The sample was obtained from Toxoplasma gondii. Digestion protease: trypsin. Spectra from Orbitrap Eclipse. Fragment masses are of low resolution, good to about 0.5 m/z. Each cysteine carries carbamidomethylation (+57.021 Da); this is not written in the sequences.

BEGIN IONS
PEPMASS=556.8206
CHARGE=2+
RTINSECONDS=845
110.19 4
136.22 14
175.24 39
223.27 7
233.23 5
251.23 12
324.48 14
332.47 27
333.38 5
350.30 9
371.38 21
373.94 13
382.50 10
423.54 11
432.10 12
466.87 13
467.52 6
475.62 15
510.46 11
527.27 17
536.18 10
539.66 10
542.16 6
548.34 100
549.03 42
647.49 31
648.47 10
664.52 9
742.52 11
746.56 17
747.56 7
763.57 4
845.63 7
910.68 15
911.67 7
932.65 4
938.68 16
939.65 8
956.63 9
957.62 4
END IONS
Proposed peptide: YSVVHRPVR
Match confidence: near certain
Formula: C50H81N17O12; Monoisotopic mass: 1111.6251 Da; Error: +1.4 ppm; Cleavages seen: 6 of 8; Observed mass: 1111.627 Da
Labelled peaks: 175.24 = y1, 371.38 = y3, 664.52 = y5, 763.57 = y6, 382.50 = y6 2+, 432.10 = y7 2+, 475.62 = y8 2+, 251.23 = b2, 350.30 = b3, 742.52 = b6, 938.68 = b8, 510.46 = y4-NH3, 647.49 = y5-NH3, 746.56 = y6-NH3, 845.63 = y7-NH3, 932.65 = y8-NH3, 233.23 = b2-H2O, 223.27 = a2, 910.68 = a8, 110.19 = immonium H, 648.47 = y5-NH3 13C, 747.56 = y6-NH3 13C, 939.65 = b8 13C